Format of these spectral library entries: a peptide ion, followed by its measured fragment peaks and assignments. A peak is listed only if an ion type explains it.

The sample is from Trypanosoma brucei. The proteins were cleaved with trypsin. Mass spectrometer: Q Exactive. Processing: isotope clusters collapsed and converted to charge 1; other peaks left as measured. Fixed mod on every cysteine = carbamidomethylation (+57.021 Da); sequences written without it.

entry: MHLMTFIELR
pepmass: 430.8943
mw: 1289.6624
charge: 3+
Mz: [102.0555,104.0535,110.0719,112.0876,120.0813,158.0929,175.1195,215.1396,223.1554,243.1355,251.1512,265.6700,269.1070,271.1755,288.2035,364.1809,382.1908,399.2357,400.2240,417.2466,513.2323,530.3312,596.2695,614.2793,677.3986,733.3502,743.3392,761.3517,778.4484]
y: [32,49,106,22,999,121,314,90,21,49,65,34,423,82,570,30,434,102,52,775,82,544,188,103,115,26,97,71,23]
ion: ["imm E","imm M","imm H","imm R-NH3","imm F","y1-NH3","y1","int IE-CO","int HL-CO","int IE","int HL","y4^2+","b2","y2-NH3","y2","b3-H2O","b3","y3-H2O","y3-NH3","y3","b4","y4","b5-H2O","b5","y5","a6","b6-H2O","b6","y6"]
Estimated confidence: firm

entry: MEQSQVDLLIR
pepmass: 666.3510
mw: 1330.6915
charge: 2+
Mz: [101.0714,102.0555,104.0533,158.0923,175.1189,198.0874,201.1236,216.0981,229.1173,233.0951,240.0982,258.1087,261.0909,288.2034,389.1482,401.2867,514.3721,629.4010,728.4683,839.4999,856.5266,943.5601,1053.6050,1200.6547]
y: [391,132,433,54,512,70,136,200,49,373,57,55,317,189,182,146,431,401,455,66,254,999,234,39]
ion: ["imm Q","imm E","imm M","y1-NH3","y1","int QS-H2O","int DL-CO","int QS","int DL","a2","int EQ-H2O","int EQ","b2","y2","b3","y3","y4","y5","y6","y7-NH3","y7","y8","y9-H2O","y10"]
Estimated confidence: firm

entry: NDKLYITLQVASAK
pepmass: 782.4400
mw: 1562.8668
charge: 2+
Mz: [101.0718,129.1027,130.0866,136.0760,147.1133,201.1238,215.1391,218.1500,228.1347,230.0772,242.1493,244.1301,249.1601,277.1553,305.1829,340.1611,341.1441,343.1990,358.1719,376.2191,453.2463,454.2309,471.2581,475.2885,603.3488,634.3182,667.9142,716.4260,747.4072,817.4791,930.5659,1093.6281,1206.7133]
y: [70,999,106,302,146,40,50,55,36,98,47,106,37,53,138,70,139,53,140,153,225,130,475,138,73,160,55,90,84,448,406,847,321]
ion: ["imm Q","y1-H2O","y1-NH3","imm Y","y1","y2-NH3","int IT","y2","int QV","b2","int LQ","int DK","int LY-CO","int LY","y3","b3-H2O","b3-NH3","int TLQ","b3","y4","b4-H2O","b4-NH3","b4","y5","y6","b5","y12^2+","y7","b6","y8","y9","y10","y11"]
Estimated confidence: firm

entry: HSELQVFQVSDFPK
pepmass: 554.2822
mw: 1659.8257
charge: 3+
Mz: [101.0717,102.0555,110.0718,120.0813,129.1026,130.0866,147.1131,225.0999,244.1657,298.1464,354.1388,467.2254,484.2530,593.2950,595.2842,692.3650,694.3538,803.3973,820.4207,967.4919]
y: [157,80,174,999,235,87,131,55,198,52,60,99,99,160,338,178,301,102,79,64]
ion: ["imm Q","imm E","imm H","imm F","y1-H2O","y1-NH3","y1","b2","y2","b5^2+","b3","b4","y8^2+","y5","b5","y6","b6","y7-NH3","y7","y8"]
Estimated confidence: firm

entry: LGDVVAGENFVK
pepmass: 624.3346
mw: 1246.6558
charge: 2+
Mz: [102.0556,120.0812,129.1026,130.0866,147.1131,171.1131,246.1809,272.1239,286.1402,357.1761,357.2139,371.1928,385.2078,393.2497,448.1815,693.3582,764.3958,863.4633,962.5245,1134.5782]
y: [105,191,140,72,121,149,78,161,999,122,340,118,232,75,80,445,959,751,84,158]
ion: ["imm E","imm F","y1-H2O","y1-NH3","y1","b2","y2","int GDV","b3","int VAGE","a4","int GDVV","b4","y3","int GENF","y6","y7","y8","y9","y11"]
Estimated confidence: firm

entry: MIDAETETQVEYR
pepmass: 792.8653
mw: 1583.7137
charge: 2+
Mz: [101.0714,104.0532,136.0759,159.0766,175.1195,187.0707,217.1371,245.1320,338.1820,360.1594,431.2002,467.2251,795.3945,924.4370,1025.4841,1154.5176,1225.5619,1340.5801]
y: [34,272,323,35,96,71,999,89,179,288,34,88,273,294,578,281,171,448]
ion: ["imm Q","imm M","imm Y","int DA-CO","y1","int DA","a2","b2","y2","b3","b4","y3","y6","y7","y8","y9","y10","y11"]
Estimated confidence: firm